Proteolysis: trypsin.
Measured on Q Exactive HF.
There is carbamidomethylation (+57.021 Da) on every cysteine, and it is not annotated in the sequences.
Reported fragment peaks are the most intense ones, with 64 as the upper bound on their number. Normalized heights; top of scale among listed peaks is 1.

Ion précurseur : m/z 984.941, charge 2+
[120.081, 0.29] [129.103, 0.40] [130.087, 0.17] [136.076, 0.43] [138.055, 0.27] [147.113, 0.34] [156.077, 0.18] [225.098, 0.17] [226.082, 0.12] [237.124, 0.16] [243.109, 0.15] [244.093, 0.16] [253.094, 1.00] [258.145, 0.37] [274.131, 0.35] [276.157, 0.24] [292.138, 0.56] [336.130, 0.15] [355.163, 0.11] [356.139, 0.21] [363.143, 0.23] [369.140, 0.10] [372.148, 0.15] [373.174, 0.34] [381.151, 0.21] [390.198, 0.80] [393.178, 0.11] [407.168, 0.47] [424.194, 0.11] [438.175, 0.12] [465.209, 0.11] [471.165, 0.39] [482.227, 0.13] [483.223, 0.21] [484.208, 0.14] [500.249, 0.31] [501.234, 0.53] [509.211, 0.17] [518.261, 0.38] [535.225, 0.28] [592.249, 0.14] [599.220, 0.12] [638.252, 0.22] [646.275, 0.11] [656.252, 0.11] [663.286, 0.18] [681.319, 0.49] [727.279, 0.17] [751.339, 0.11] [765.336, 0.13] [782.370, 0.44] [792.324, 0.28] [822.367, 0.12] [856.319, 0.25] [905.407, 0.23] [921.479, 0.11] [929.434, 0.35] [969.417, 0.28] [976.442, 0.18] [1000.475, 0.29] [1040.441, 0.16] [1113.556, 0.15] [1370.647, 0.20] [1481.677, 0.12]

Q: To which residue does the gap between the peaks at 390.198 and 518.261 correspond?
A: The residue mass of glutamine (Q) is 128.059, which matches the gap of 128.063.

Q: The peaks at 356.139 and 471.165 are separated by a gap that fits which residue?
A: The residue mass of aspartate (D) is 115.027, which matches the gap of 115.026.

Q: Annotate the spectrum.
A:
ion	m/z
y1	147.113
y2	276.157
y3	390.198
y4	518.261
y5	681.319
y6	782.370
y7	929.434
y8	1000.475
y9	1113.556
y12	1370.647
b3	356.139
b4	471.165
b5	599.220
b6	656.252
b7	727.279
b8	856.319
b9	969.417
b10	1040.441
y1-H2O	129.103
y1-NH3	130.087
y2-H2O	258.145
y3-NH3	373.174
y4-H2O	500.249
y4-NH3	501.234
y6-NH3	765.336
y13-NH3	1481.677
b3-CH4SO	292.138
b4-CH4SO	407.168
b5-CH4SO	535.225
b6-CH4SO	592.249
b7-CH4SO	663.286
b8-CH4SO	792.324
b9-CH4SO	905.407
precursor-NH3^2+	976.442
int(HD-CO)	225.098
int(QN)	243.109
int(DQ)	244.093
int(HD)	253.094
int(HDQ)	381.151
int(TYQ)	393.178
int(HDQG)	438.175
int(AFTY)	483.223
F immonium	120.081
Y immonium	136.076

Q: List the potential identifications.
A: {"AM(+15.99)HDQGAELAFTYQNEK": "99%"}